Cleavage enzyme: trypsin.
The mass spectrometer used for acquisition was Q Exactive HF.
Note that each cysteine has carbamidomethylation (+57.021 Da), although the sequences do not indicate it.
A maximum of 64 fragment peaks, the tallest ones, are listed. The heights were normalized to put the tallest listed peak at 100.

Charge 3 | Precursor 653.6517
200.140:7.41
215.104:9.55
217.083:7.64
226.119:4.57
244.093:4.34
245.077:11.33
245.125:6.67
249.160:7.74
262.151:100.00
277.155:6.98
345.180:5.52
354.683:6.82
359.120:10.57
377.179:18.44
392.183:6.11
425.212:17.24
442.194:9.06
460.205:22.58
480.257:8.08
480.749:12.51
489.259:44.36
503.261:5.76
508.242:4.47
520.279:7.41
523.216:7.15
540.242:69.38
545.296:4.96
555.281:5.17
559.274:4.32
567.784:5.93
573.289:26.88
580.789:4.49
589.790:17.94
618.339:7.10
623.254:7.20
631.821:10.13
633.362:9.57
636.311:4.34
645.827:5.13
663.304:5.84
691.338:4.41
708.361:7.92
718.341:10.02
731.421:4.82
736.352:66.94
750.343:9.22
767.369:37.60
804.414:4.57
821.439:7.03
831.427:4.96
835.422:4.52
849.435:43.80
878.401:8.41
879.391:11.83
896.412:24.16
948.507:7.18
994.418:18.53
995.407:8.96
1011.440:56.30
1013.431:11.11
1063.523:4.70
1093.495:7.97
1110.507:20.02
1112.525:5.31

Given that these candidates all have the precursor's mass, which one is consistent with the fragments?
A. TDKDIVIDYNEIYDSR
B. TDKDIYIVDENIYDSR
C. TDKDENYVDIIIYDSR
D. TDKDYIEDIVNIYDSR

Candidate B. Counting the matched b and y ions gives 9 for A, 15 for B, 6 for C and 9 for D.

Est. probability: 99%
What each peak is:
262.151 y2
540.242 y4
736.352 b6
1011.440 y8
849.435 b7
767.369 y6
573.289 b5
896.412 y7
460.205 b4
1110.507 y9
994.418 y8-17
377.179 y3
879.391 y7-17
245.077 internal DE
359.120 internal DEN
718.341 b6-18
215.104 internal VD
750.343 y6-17
442.194 b4-18
878.401 y7-18
708.361 a6
249.160 internal IY-28
217.083 b2
520.279 internal KDIY
948.507 b8
523.216 y4-17
821.439 a7
277.155 internal IY
245.125 y2-17
392.183 internal DIY
345.180 b3
555.281 b5-18
545.296 a5
831.427 b7-18
1063.523 b9
244.093 internal EN